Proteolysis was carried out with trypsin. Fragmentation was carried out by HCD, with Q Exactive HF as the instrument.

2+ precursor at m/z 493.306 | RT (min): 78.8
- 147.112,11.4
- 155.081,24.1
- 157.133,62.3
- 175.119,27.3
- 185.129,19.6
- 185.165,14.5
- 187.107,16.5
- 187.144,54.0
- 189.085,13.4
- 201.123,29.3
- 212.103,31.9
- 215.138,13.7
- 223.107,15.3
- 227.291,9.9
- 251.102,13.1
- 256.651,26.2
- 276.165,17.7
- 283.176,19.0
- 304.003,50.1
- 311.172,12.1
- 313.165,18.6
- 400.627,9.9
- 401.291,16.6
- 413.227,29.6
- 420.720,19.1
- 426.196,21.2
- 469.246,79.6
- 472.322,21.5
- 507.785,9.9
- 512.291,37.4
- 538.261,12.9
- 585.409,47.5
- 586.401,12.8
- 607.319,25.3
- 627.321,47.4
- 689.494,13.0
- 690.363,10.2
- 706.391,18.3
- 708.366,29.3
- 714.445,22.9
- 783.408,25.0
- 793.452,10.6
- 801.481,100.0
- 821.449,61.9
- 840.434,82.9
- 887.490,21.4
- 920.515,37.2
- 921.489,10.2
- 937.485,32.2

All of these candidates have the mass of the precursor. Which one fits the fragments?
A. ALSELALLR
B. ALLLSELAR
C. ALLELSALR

Answer: A
Matching b and y ions: 7 for A, 3 for B and 3 for C.

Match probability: 0.99
Fragment ions: 157.133 (a2), 175.119 (y1), 185.129 (b2), 401.291 (y3), 472.322 (y4), 585.409 (y5), 714.445 (y6), 801.481 (y7)
Another precursor seems to contribute: TIDAHGLLVLPGGVDVHTR, 4+, precursor 493.28. Ions: 215.138 (b2), 276.165 (y2), 413.227 (y3), 512.291 (y4), 538.261 (b5), 627.321 (y5), 708.366 (b7), 783.408 (y7), 821.449 (b8), 840.434 (y8), 920.515 (b9), 937.485 (y9)